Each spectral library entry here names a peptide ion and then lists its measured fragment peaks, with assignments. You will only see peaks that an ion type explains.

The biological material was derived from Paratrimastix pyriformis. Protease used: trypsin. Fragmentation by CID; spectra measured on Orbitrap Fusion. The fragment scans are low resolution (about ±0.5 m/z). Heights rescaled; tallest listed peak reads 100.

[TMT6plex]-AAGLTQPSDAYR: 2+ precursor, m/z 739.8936
273.11 6 a1
301.20 30 b1
321.10 8 y2-NH3
372.23 19 b2
409.13 84 y3
429.24 28 b3
542.19 40 b4
625.41 7 b5-H2O
643.31 26 b5
708.13 84 y6
730.93 68 prec-H2O^2
753.36 19 b6-H2O
771.35 69 b6
819.24 7 y7-NH3
836.31 17 y7
937.35 39 y8
1050.50 13 y9
1070.58 100 b9
1107.51 30 y10
1141.63 12 b10
1161.54 6 y11-NH3
1178.57 42 y11
1304.68 14 b11
ID confidence: almost certain

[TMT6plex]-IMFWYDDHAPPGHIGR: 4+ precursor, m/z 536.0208
345.26 28 y3
353.09 24 y10^3
402.81 25 y8^2
445.73 28 y12^3
471.38 29 y9^2
474.19 17 b2
528.86 10 y10^2
603.41 100 b3-H2O
621.26 27 b3
622.39 10 b3 13C
636.39 32 y6
667.73 35 y12^2
669.58 17 b8^2
704.98 23 b9^2
733.30 25 y7
734.45 12 y7 13C
807.30 22 b4
808.45 10 b4 13C
830.30 21 b12^2
ID confidence: almost certain

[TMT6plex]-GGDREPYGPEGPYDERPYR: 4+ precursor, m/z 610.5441
296.35 14 y4^2
308.27 3 b4^2
351.89 13 y5-H2O^2
360.89 100 y5^2
372.83 5 b5^2
435.26 11 y3
436.24 3 y3 13C
459.25 7 b3
460.15 2 b3 13C
531.38 5 b8^2
576.75 13 y9^2
644.55 21 b10^2
661.16 11 y16^3
673.04 14 b11^2
689.89 3 y11^2
727.30 3 b5-NH3
803.03 2 b13^2
860.25 61 b14^2
925.01 3 b15^2
ID confidence: almost certain